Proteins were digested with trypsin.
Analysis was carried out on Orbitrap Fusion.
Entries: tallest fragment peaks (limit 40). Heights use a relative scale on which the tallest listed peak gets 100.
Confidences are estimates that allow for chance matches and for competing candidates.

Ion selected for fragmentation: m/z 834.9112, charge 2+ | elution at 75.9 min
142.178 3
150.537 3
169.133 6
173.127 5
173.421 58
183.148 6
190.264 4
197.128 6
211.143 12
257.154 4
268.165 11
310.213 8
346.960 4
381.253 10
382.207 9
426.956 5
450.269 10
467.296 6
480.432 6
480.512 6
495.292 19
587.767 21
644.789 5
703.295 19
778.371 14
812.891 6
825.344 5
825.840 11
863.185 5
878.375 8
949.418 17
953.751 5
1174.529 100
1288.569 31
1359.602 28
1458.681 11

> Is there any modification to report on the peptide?
Yes, it has carboxymethylation on C9.

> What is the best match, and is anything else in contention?
LPVANPQAC[Carboxymethyl]ENWLR (0.99)

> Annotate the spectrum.
169.13 (internal PV-CO), 183.15 (a2), 197.13 (internal PV), 211.14 (b2), 268.17 (internal PVA), 310.21 (b3), 381.25 (b4), 382.21 (internal PVAN), 467.30 (a5), 495.29 (b5), 587.77 (y9++), 644.79 (y10++), 778.37 (y13++), 878.38 (y6), 949.42 (y7), 1174.53 (y9), 1288.57 (y10), 1359.60 (y11), 1458.68 (y12)

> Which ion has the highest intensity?
The ion y9 accounts for m/z 1174.529: the last 9 residues (PQACENWLR), charge 1+.

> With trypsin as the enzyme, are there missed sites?
The peptide contains none.

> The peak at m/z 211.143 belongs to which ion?
That's b2 at m/z 211.143, in other words the first 2 residues (LP), charge 1+.

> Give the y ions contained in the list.
y6, y7, y9, y10, y11, y12 and y13.